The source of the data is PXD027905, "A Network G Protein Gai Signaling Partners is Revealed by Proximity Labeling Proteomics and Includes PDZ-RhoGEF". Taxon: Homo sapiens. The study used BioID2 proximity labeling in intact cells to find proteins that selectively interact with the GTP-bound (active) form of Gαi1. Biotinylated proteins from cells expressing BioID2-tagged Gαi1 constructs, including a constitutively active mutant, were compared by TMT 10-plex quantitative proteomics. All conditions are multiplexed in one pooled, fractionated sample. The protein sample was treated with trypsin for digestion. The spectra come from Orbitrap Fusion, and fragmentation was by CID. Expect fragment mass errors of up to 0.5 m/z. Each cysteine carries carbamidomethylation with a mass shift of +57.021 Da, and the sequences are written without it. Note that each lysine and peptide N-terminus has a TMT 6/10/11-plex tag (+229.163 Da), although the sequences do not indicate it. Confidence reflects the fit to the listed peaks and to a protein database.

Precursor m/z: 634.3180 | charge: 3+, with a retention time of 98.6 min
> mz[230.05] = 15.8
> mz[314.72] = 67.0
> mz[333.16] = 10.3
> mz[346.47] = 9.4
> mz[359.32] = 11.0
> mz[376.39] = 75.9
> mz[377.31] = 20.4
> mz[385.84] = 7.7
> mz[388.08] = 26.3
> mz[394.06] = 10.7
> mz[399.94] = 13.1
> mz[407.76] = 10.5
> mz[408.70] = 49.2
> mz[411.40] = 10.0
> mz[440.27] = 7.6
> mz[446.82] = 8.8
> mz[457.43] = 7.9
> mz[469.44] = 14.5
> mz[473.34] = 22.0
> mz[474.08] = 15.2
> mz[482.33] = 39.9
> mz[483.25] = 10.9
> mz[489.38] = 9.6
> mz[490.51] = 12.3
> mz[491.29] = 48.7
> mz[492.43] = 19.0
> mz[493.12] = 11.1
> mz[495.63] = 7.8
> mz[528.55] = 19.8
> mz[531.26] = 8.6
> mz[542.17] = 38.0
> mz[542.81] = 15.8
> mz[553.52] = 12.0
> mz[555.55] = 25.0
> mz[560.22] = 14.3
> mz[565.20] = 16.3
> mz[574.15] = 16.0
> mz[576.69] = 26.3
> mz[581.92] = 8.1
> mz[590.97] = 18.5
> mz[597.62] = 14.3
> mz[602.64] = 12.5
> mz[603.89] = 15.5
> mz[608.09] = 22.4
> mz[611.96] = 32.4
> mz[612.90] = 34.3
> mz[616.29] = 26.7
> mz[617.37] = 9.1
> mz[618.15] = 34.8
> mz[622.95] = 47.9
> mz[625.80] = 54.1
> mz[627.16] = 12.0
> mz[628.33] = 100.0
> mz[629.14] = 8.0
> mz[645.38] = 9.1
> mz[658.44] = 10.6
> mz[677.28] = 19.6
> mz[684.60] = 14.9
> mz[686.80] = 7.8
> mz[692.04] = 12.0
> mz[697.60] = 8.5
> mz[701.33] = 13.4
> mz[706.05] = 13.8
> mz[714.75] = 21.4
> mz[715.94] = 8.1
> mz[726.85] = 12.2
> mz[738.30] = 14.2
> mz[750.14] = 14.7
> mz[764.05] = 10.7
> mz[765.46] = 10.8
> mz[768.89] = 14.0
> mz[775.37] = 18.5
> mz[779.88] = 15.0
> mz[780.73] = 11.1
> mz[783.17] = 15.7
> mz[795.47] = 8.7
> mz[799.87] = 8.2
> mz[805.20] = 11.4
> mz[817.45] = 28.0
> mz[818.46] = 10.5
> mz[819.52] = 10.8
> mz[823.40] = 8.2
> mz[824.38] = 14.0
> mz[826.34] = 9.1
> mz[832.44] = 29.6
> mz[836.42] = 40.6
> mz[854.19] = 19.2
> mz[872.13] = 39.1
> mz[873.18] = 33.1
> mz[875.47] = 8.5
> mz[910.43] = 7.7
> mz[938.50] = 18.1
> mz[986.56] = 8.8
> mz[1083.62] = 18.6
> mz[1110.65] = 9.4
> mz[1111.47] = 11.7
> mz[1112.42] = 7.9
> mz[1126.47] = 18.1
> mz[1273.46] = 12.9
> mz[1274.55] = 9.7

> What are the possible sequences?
{"IACYSNMGFHDK": 0.99}

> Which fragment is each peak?
376.39: y1 +K
491.29: y2 +D
628.33: y3 +H
314.72: y3(2+)
775.37: y4 +F
832.44: y5 +G
482.33: y6(2+) +M
779.88: y11(2+)
824.38: b5
938.50: b6 +N
1126.47: b8 +MG
1273.46: b9 +F
706.05: b10(2+) +H
910.43: a6
377.31: y1 M+1
492.43: y2 M+1
629.14: y3 M+1
1274.55: b9 M+1

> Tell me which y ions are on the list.
y1, y2, y3, y4, y5, y6 and y11.